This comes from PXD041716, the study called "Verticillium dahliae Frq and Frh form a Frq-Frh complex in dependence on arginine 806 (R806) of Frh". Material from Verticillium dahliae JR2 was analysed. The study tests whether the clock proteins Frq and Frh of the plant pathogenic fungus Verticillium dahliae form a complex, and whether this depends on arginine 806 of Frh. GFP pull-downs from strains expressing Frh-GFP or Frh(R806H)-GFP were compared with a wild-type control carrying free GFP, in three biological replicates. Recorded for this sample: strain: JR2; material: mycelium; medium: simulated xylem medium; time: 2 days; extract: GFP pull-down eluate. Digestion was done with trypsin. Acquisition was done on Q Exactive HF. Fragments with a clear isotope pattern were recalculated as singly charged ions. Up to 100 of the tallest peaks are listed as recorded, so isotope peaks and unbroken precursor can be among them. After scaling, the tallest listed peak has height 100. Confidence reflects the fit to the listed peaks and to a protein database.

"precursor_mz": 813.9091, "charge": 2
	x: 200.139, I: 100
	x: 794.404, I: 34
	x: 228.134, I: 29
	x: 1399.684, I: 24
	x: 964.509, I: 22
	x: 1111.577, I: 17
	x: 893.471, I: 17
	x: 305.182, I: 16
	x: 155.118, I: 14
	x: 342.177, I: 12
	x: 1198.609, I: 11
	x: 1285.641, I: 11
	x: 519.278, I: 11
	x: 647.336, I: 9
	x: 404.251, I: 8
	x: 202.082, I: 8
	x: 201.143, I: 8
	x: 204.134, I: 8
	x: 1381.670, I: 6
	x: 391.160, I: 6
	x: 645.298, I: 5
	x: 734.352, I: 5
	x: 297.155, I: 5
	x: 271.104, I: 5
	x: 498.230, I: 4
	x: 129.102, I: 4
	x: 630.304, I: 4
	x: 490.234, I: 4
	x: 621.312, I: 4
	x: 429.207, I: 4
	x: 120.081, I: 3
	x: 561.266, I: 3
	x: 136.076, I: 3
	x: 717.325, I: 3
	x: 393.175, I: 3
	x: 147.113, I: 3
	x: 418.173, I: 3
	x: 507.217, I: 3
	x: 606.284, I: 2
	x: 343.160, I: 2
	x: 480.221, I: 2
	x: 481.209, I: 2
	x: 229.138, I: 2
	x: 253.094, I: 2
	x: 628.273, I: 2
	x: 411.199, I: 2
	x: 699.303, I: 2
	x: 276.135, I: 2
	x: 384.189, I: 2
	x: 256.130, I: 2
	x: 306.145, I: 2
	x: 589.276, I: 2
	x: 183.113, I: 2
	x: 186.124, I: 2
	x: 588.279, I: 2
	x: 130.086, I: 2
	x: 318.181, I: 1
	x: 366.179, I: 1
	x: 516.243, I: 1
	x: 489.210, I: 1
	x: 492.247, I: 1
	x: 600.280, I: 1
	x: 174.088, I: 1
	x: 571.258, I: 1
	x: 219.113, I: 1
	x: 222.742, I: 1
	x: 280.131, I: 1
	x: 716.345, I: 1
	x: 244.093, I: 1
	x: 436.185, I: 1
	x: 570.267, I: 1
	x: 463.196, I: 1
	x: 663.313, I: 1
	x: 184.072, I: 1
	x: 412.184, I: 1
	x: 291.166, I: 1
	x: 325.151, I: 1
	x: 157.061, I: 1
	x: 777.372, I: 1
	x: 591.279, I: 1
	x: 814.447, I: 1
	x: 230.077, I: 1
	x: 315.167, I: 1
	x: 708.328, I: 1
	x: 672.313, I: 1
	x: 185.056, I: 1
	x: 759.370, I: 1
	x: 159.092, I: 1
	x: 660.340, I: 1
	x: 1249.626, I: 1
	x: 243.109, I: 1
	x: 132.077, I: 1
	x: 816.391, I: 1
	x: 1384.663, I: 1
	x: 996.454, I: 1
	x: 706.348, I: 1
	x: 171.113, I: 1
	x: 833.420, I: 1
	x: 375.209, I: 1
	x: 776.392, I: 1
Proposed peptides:
  (cam)-GINSSFAVFQDVTGK, probability 60%
Measured neutral mass: 1625.804 Da
Assignments:
200.139 → a2+
794.404 → y7+
228.134 → b2+
1399.684 → y13+
964.509 → y9+
1111.577 → y10+
893.471 → y8+
305.182 → y3+
342.177 → b3+
1198.609 → y11+
1285.641 → y12+
519.278 → y5+
647.336 → y6+
404.251 → y4+
202.082 → NS internal
201.143 → a2+ 13C
204.134 → y2+
1381.670 → y13-H2O+
391.160 → FQD internal
645.298 → b6-H2O+
734.352 → b7+
297.155 → INS-H2O internal
498.230 → b5-H2O+
129.102 → y1-H2O+
630.304 → y6-NH3+
429.207 → b4+
120.081 → imm F
717.325 → b7-NH3+
393.175 → SSFA internal
147.113 → y1+
343.160 → QDV internal
229.138 → b2+ 13C
411.199 → b4-H2O+
276.135 → FQ internal
306.145 → SFA internal
186.124 → y2-H2O+
130.086 → y1-NH3+
318.181 → FAV internal
516.243 → b5+
174.088 → NS-CO internal
219.113 → FA internal
244.093 → QD internal
436.185 → NSSF internal
663.313 → b6+
184.072 → NS-H2O internal
412.184 → b4-NH3+
325.151 → b3-NH3+
777.372 → y7-NH3+
315.167 → INS internal
816.391 → b8-NH3+
706.348 → a7+
171.113 → AV internal
833.420 → b8+
776.392 → y7-H2O+